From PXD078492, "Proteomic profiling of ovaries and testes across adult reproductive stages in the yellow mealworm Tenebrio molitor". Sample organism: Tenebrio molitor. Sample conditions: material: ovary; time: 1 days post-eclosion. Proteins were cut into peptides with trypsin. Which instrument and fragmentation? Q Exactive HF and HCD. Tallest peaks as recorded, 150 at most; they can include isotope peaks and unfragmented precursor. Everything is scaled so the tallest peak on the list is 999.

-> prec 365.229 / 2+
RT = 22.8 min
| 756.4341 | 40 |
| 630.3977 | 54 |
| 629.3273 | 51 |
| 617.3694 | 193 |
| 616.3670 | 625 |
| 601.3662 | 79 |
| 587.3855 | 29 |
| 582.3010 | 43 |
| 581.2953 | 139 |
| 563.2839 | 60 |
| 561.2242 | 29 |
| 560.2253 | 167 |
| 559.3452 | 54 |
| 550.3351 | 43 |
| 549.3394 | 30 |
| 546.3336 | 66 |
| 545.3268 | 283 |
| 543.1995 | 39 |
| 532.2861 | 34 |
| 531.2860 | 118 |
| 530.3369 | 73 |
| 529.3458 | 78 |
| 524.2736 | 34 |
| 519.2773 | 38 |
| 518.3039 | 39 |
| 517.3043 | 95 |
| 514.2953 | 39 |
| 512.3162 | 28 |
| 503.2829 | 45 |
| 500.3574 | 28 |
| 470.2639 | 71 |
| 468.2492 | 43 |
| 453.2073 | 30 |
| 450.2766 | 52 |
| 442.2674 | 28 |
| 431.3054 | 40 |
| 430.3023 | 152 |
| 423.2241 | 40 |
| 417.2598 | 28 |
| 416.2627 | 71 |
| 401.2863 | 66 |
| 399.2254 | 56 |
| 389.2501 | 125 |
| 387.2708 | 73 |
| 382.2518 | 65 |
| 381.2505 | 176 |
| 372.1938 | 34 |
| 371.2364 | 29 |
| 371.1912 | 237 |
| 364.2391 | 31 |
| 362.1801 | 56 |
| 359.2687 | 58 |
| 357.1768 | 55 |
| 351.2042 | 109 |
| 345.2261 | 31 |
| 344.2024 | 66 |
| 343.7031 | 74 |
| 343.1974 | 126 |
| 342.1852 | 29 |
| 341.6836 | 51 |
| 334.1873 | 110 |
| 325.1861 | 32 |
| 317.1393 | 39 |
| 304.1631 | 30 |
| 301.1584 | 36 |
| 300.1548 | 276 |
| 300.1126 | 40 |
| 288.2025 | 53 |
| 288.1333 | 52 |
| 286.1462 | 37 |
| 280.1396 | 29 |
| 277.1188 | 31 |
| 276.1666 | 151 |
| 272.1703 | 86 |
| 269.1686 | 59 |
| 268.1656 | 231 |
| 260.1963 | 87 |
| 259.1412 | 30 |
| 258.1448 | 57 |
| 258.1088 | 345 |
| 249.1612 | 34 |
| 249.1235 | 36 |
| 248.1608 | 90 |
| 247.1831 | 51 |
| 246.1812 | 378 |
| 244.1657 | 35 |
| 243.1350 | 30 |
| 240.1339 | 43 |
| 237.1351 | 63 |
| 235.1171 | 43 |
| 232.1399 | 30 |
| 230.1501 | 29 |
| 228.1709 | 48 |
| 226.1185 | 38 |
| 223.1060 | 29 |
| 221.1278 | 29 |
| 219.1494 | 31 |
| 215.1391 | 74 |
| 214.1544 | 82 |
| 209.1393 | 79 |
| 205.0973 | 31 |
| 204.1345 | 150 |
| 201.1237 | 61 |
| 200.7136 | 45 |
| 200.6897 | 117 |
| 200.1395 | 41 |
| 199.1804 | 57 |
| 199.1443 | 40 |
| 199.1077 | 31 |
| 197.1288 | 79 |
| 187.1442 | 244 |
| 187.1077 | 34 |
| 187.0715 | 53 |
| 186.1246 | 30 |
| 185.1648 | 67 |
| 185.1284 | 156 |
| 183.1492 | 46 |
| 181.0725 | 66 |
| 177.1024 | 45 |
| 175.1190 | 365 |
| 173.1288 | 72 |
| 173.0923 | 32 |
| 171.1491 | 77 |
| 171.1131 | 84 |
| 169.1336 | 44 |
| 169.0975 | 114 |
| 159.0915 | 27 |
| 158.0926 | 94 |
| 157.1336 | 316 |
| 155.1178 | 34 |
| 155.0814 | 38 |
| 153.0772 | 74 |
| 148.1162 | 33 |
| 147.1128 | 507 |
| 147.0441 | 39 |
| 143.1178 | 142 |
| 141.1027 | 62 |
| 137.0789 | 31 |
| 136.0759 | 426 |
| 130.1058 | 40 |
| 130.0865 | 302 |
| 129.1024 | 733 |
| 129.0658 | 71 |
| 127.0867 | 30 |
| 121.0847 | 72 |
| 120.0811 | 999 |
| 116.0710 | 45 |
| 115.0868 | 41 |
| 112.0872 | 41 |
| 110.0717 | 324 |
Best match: IADAIVK (0.99)
Modified residues: none; Formula: C33H60N8O10; Theoretical neutral mass: 728.4432 Da; Intensity explained: 35%; Bond coverage: 6 of 6; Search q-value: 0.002; Source protein: Arginase (GEV33_009950, A0A8J6HE41); Position in protein: 102-108; Taxon: Tenebrio molitor
Interpreted peaks: 129.10 y1-H2O, 130.09 y1-NH3, 130.11 y1-H2O M+1, 147.11 y1, 148.12 y1 M+1, 157.13 a2, 185.13 b2, 228.17 y2-H2O, 246.18 y2, 247.18 y2 M+1, 258.11 internal ADA, 300.15 b3, 301.16 b3 M+1, 343.20 a4, 344.20 a4 M+1, 359.27 y3, 371.19 b4, 372.19 b4 M+1, 399.23 internal DAIV, 430.30 y4, 431.31 y4 M+1, 545.33 y5, 546.33 y5 M+1, 616.37 y6, 617.37 y6 M+1